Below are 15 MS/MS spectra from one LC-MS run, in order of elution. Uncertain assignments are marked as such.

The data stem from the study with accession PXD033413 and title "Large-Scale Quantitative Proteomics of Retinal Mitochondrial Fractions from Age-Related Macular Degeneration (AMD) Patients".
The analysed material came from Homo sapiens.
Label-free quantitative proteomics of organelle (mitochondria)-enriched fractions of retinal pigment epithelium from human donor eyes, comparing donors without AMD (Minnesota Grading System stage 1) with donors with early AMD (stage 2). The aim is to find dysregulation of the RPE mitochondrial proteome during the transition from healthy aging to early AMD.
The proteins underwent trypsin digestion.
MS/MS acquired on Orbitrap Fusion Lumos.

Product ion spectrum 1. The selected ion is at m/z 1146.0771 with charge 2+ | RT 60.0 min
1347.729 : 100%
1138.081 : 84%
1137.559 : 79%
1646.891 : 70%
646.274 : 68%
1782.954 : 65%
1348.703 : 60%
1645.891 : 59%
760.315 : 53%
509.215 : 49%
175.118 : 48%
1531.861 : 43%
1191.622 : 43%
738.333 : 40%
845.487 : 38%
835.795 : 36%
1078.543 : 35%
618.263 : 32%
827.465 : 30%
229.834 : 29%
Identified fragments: {"175.118": "y1 +R", "738.333": "y7", "1078.543": "y10 +LQV", "1191.622": "y11 +I", "1347.729": "y13 +GV", "1531.861": "y15 +AL", "1645.891": "y16 +N", "1782.954": "y17 +H", "509.215": "b4", "646.274": "b5 +H", "760.315": "b6 +N", "1137.559": "parent-NH3++", "1646.891": "y16 M+1"}
Interpretation: NQEHHNALGVILQVSSNSTSR
Conf.: probable, 90%

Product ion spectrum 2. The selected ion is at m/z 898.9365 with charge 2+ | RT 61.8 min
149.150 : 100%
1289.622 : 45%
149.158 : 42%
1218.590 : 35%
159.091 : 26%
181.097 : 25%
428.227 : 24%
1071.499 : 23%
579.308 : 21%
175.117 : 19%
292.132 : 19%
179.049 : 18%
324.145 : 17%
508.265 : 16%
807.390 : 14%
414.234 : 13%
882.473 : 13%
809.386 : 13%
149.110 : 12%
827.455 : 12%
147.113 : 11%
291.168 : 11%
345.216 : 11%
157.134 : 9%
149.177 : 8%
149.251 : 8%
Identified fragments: {"147.113": "y1 +K", "291.168": "y3 +SG", "428.227": "y4 +H", "1071.499": "y10", "1218.590": "y11 +F", "1289.622": "y12 +A", "508.265": "b4", "579.308": "b5 +A", "157.134": "a2", "159.091": "W immonium"}
Interpretation: AIWHAFTALDQDHSGK
Conf.: probable, 90%

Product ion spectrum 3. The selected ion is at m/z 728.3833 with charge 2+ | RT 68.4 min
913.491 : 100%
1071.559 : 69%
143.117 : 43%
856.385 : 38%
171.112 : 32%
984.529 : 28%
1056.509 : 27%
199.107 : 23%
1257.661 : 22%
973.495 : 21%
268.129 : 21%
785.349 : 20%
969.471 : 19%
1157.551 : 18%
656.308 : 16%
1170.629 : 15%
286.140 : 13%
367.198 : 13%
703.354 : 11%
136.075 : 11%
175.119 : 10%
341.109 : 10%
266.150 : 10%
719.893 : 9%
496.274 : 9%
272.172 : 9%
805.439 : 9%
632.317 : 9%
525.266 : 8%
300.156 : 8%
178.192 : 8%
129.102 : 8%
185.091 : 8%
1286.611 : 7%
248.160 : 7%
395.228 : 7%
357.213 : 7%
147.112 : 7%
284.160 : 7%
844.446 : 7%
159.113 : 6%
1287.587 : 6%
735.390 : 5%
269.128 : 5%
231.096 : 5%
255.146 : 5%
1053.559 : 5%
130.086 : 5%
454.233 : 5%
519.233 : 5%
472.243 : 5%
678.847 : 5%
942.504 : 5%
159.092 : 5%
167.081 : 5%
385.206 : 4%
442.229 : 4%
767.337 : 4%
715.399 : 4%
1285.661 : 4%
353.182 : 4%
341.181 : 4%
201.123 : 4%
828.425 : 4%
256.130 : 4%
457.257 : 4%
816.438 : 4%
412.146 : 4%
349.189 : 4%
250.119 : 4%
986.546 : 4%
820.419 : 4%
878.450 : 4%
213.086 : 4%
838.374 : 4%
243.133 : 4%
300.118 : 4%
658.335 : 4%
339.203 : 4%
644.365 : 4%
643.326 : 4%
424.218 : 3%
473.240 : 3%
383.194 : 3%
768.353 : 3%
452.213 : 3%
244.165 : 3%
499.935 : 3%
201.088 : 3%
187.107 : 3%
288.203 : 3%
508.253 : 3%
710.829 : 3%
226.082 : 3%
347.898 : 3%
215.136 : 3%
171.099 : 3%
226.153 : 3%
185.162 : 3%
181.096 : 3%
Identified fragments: {"175.119": "y1 +R", "272.172": "y2 +P", "519.233": "y4 +SC(cam)", "632.317": "y5 +L", "703.354": "y6 +A", "816.438": "y7 +L", "913.491": "y8 +P", "984.529": "y9 +A", "1071.559": "y10 +S", "1170.629": "y11 +V", "1257.661": "y12 +S", "199.107": "b2 +TP", "286.140": "b3 +S", "385.206": "b4 +V", "472.243": "b5 +S", "255.146": "y2-NH3", "1053.559": "y10-H2O", "181.096": "b2-H2O", "268.129": "b3-H2O", "367.198": "b4-H2O", "454.233": "b5-H2O", "525.266": "b6-H2O", "171.112": "a2", "357.213": "a4", "159.113": "int SV-CO", "167.081": "int PS-H2O", "185.091": "int PS", "187.107": "int SV", "201.123": "int LS", "256.130": "int SAP", "266.150": "int PSV-H2O", "284.160": "int PSV", "442.229": "int PSVSA"}
Interpretation: TPSVSAPLALSC(cam)PR
Conf.: secure, 99%

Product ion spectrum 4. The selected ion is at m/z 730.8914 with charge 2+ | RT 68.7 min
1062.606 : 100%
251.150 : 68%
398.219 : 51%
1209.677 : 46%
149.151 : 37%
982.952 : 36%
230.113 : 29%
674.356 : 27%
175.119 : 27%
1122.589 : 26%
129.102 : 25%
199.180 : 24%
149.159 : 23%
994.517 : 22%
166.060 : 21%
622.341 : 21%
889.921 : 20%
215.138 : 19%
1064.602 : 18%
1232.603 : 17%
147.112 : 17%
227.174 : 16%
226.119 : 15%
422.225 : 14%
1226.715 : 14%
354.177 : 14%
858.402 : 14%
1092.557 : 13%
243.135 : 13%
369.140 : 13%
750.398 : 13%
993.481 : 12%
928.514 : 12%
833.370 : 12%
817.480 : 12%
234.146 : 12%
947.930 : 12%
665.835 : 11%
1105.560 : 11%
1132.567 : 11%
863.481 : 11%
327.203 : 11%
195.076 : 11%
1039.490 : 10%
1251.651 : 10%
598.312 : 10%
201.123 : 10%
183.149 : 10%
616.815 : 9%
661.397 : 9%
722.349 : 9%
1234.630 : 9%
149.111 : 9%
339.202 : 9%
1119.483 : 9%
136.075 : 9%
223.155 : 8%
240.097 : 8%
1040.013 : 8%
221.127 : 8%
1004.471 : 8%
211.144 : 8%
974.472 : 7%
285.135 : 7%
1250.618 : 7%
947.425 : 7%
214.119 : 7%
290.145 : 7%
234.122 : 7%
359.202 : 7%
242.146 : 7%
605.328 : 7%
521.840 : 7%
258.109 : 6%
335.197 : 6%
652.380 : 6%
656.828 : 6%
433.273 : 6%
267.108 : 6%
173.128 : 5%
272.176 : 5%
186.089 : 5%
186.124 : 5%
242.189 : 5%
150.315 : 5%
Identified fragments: {"147.112": "y1 +K", "234.146": "y2 +S", "335.197": "y3 +T", "422.225": "y4 +S", "622.341": "y6 +SL", "750.398": "y7 +Q", "863.481": "y8 +L", "994.517": "y9 +M", "1122.589": "y10 +Q", "1250.618": "y11 +Q", "674.356": "y12++ +P", "211.144": "b2 +LP", "339.202": "b3 +Q", "598.312": "b5 +QM", "129.102": "y1-H2O", "1105.560": "y10-NH3", "616.815": "y11-H2O++", "665.835": "y12-NH3++", "183.149": "a2"}
Interpretation: LPQQMLQSLSTSK
Conf.: secure, 99%

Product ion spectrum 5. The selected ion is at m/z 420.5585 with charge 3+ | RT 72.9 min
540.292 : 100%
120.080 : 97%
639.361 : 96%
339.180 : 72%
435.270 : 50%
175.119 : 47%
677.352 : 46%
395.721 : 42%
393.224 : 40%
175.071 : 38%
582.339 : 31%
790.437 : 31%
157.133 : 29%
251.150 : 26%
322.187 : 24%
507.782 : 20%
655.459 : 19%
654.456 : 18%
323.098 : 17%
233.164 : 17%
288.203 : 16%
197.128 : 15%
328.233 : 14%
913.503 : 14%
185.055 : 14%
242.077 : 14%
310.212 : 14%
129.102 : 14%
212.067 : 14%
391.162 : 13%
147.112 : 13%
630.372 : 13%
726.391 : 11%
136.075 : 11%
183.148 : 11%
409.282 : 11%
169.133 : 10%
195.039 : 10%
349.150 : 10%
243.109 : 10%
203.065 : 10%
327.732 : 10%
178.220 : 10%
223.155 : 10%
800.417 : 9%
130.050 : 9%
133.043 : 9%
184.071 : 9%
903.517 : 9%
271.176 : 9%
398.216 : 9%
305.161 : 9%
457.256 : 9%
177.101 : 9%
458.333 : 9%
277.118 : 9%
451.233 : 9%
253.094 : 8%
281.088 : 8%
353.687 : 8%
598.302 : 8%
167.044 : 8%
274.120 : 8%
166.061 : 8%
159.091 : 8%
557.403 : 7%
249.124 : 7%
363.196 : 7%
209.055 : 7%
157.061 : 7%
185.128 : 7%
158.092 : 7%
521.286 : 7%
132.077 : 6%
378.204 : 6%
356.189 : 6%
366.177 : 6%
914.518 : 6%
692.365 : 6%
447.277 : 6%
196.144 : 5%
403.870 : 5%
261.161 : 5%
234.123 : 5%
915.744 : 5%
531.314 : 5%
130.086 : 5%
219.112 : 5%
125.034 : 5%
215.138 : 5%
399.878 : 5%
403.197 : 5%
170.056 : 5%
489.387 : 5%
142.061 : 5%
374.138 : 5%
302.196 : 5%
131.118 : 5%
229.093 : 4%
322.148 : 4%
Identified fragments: {"175.119": "y1 +R", "322.187": "y2 +F", "393.224": "y3 +A", "540.292": "y4 +F", "677.352": "y5 +H", "339.180": "y5++", "790.437": "y6 +L", "395.721": "y6++", "903.517": "y7 +L", "229.093": "b2 +NN", "158.092": "y1-NH3", "305.161": "y2-NH3", "507.782": "y8-NH3++", "212.067": "b2-NH3", "398.216": "int LHF", "120.080": "F immonium"}
Interpretation: NNQLLHFAFR
Conf.: secure, 99%
Likely interfering peptide: DSGFFLR, charge 2, m/z 421.21; its peaks: b2 203.065, y2 288.203, y3 435.270, y4 582.339, y5 639.361, y6 726.391

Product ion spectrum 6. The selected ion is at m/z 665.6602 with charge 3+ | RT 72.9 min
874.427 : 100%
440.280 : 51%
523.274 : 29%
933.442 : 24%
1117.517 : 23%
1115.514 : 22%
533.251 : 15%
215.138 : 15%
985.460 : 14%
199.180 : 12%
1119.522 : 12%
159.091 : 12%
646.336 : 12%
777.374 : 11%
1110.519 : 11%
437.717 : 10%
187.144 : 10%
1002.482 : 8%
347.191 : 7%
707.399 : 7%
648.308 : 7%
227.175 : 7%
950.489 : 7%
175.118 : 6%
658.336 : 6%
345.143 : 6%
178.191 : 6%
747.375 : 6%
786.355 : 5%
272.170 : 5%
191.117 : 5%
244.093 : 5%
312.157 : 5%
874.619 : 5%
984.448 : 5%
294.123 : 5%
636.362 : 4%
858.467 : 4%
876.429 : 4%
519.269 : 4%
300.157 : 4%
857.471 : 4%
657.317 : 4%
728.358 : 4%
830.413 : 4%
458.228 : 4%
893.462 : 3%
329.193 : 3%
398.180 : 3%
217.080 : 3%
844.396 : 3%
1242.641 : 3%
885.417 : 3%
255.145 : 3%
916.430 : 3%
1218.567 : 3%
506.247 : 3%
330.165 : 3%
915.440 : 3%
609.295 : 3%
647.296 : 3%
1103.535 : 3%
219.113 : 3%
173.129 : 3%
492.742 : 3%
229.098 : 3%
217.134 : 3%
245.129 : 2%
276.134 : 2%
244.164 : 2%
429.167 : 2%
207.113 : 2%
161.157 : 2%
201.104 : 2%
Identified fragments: {"175.118": "y1 +R", "523.274": "y4 +PHN", "636.362": "y5 +L", "707.399": "y6 +A", "893.462": "y7 +W", "950.489": "y8 +G", "1110.519": "y9 +C(cam)", "227.175": "b2 +LL", "506.247": "y4-NH3", "199.180": "a2", "159.091": "W immonium"}
Interpretation: LLAQEC(cam)AVC(cam)GWALPHNR
Conf.: secure, 99%

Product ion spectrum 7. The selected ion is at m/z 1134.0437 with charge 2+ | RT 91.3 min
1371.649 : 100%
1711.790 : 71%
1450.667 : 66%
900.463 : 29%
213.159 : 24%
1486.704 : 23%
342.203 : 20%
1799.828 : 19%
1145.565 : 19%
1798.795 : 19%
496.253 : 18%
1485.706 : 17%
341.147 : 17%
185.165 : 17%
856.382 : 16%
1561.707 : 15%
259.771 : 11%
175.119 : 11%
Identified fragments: {"175.119": "y1 +R", "496.253": "y4 +SAY", "900.463": "y8", "1145.565": "y11 +SSA", "1371.649": "y13 +PE", "1485.706": "y14 +N", "1711.790": "y16 +PE", "213.159": "b2 +VL", "342.203": "b3 +E", "185.165": "a2", "341.147": "int PEN", "1486.704": "y14 M+1"}
Interpretation: VLEVDPENPESSAGYAISAYR
Conf.: probable, 90%

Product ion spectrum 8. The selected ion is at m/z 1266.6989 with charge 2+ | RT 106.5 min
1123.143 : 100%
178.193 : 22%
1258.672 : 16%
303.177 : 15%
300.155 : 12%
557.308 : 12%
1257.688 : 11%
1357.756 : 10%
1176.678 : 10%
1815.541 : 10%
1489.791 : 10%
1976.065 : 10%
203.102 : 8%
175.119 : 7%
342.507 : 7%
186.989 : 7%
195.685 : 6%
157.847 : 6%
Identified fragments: {"175.119": "y1 +R", "303.177": "y2 +Q", "1489.791": "y13", "1976.065": "y17", "1123.143": "y19++ +LR", "557.308": "b5", "1357.756": "b12", "1257.688": "parent-H2O++"}
Interpretation: ATDLRPIYISVQPPSLHVLEQR
Conf.: probable, 90%

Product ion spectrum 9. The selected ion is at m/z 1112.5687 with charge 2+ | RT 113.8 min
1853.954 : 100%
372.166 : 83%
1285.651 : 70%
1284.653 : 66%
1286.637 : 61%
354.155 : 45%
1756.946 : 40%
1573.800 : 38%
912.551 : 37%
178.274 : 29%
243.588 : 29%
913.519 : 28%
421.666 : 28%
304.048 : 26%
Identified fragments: {"912.551": "y7", "1284.653": "y10 +PC(cam)D", "372.166": "b3 +SFH", "354.155": "b3-H2O", "1285.651": "y10 M+1"}
Interpretation: SFHPLASSLPC(cam)DFHLLNLR
Conf.: uncertain, 60%

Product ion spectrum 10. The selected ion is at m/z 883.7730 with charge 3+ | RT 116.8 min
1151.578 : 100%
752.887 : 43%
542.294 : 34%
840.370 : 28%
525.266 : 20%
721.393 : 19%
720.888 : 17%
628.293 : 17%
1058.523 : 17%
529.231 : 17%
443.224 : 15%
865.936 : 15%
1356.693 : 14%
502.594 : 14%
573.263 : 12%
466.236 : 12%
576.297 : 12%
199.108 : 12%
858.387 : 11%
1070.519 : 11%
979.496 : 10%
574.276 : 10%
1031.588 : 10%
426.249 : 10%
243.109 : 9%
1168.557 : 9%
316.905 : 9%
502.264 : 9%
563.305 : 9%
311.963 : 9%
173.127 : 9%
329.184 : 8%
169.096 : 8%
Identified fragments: {"466.236": "y4", "1151.578": "y10", "576.297": "y10++", "329.184": "b3 +SIQ", "443.224": "b4 +N", "542.294": "b5 +V", "1070.519": "b11", "525.266": "b5-NH3", "173.127": "a2", "529.231": "int PESSGA"}
Interpretation: SIQNVPESSGAVETVPAFQEITSMK
Conf.: probable, 90%

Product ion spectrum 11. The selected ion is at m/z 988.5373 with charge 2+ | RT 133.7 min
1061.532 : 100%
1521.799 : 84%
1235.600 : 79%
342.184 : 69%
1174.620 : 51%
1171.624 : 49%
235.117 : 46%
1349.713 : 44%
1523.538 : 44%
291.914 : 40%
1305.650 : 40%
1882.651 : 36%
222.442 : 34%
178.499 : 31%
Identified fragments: {"1061.532": "y9", "1174.620": "y10 +L", "1521.799": "y13 +PHL", "342.184": "b3 +IPM", "235.117": "int PH"}
Interpretation: IPMLPHLLPDITLTC(cam)NK
Conf.: probable, 90%

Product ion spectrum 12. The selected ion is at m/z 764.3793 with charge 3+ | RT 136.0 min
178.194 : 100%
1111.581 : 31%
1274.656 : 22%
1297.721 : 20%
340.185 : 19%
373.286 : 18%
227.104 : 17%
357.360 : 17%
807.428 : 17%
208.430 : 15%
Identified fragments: {"1111.581": "y10", "1274.656": "y11 +Y", "807.428": "y14++ +PEL", "340.185": "int PEL"}
Interpretation: AADFLC(cam)PELYTTAWAHVAVR
Conf.: uncertain, 60%

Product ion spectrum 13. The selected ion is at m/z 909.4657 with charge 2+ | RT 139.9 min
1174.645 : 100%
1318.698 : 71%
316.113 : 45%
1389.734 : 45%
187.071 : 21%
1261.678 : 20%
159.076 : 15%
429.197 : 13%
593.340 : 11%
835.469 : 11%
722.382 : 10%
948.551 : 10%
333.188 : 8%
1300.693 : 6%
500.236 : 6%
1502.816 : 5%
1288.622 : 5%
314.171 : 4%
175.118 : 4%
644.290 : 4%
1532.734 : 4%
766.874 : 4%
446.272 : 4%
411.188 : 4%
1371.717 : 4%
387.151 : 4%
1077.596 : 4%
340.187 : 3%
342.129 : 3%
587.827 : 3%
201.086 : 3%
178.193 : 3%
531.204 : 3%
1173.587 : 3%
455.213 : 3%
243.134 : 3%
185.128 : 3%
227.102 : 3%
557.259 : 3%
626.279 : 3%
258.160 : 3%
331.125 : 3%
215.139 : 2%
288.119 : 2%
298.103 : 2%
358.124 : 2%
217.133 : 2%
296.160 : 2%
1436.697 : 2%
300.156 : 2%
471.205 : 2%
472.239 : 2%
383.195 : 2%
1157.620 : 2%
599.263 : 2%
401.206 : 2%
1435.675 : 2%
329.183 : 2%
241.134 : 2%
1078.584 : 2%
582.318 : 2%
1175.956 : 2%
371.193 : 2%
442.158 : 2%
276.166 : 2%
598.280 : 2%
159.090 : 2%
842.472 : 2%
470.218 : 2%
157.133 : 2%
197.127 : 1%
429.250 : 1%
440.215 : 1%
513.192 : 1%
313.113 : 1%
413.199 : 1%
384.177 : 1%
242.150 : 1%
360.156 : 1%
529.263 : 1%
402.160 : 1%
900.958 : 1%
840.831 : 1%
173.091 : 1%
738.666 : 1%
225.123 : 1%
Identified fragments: {"175.118": "y1 +R", "276.166": "y2 +T", "333.188": "y3 +G", "446.272": "y4 +L", "593.340": "y5 +F", "722.382": "y6 +E", "835.469": "y7 +L", "948.551": "y8 +L", "1077.596": "y9 +E", "1174.645": "y10 +P", "587.827": "y10++", "1261.678": "y11 +S", "1318.698": "y12 +G", "1389.734": "y13 +A", "1502.816": "y14 +L", "187.071": "b2 +DA", "316.113": "b3 +E", "429.197": "b4 +L", "500.236": "b5 +A", "557.259": "b6 +G", "644.290": "b7 +S", "1157.620": "y10-NH3", "1300.693": "y12-H2O", "1371.717": "y13-H2O", "298.103": "b3-H2O", "411.188": "b4-H2O", "626.279": "b7-H2O", "159.076": "a2", "288.119": "a3", "472.239": "a5", "529.263": "a6", "900.958": "parent-NH3++", "157.133": "int LA-CO", "173.091": "int AE-CO", "185.128": "int LA", "201.086": "int AE", "215.139": "int EL-CO", "225.123": "int EL-H2O", "227.102": "int PE", "242.150": "int LAG", "243.134": "int EL", "296.160": "int AEL-H2O", "314.171": "int AEL", "329.183": "int LAGS", "340.187": "int PEL", "371.193": "int ELAG"}
Interpretation: DAELAGSPELLEFLGTR
Conf.: secure, 99%

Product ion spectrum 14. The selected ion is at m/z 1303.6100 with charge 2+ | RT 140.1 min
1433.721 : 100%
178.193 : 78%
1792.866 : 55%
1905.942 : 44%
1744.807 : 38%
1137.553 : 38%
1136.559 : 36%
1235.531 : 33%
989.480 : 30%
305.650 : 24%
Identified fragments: {"989.480": "y7", "1136.559": "y8 +F", "1433.721": "y11 +PTV", "1792.866": "y15", "1905.942": "y16 +L", "1137.553": "y8 M+1"}
Interpretation: ENDDQVLSASNPTVFNFYNYLR
Conf.: uncertain, 60%

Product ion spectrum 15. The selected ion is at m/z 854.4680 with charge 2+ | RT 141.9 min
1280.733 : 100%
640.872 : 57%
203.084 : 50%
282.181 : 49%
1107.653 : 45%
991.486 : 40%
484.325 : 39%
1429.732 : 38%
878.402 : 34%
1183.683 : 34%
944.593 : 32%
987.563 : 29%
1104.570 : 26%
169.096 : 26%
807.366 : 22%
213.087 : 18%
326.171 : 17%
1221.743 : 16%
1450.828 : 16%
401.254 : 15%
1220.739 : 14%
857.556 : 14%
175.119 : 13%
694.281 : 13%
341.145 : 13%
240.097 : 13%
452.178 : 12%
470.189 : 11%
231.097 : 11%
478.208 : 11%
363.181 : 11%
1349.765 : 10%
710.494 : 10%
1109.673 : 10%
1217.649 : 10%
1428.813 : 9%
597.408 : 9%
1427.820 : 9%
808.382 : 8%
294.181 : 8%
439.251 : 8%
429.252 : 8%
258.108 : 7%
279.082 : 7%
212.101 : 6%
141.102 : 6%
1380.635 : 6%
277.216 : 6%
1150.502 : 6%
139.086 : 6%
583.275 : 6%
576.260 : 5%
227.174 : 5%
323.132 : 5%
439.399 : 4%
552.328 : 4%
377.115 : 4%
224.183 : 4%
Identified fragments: {"175.119": "y1 +R", "484.325": "y4 +PLV", "597.408": "y5 +I", "710.494": "y6 +L", "857.556": "y7 +F", "944.593": "y8 +S", "1107.653": "y9 +Y", "1220.739": "y10 +I", "1450.828": "y12 +TE", "258.108": "b2 +EQ", "240.097": "b2-H2O", "341.145": "b3-H2O", "470.189": "b4-H2O", "583.275": "b5-H2O", "1221.743": "y10 M+1"}
Interpretation: EQTEIYSFLIPLVR
Conf.: secure, 99%